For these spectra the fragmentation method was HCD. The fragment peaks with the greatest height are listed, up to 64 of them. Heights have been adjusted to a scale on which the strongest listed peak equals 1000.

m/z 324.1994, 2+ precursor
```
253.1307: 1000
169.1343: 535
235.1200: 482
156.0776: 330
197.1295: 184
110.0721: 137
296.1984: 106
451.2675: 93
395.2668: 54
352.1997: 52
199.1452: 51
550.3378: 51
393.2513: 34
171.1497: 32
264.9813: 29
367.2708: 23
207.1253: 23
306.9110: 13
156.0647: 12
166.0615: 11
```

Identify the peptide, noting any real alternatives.
PVVVPH (99%)

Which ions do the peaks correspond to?
156.0776 y1 | 253.1307 y2 | 352.1997 y3 | 451.2675 y4 | 550.3378 y5 | 197.1295 b2 | 296.1984 b3 | 395.2668 b4 | 235.1200 y2-18 | 169.1343 a2 | 367.2708 a4 | 171.1497 int(VV-28) | 199.1452 int(VV) | 110.0721 imm. H

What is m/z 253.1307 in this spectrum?
m/z 253.1307 is identified as y2, representing the last 2 residues (PH), charge 1+.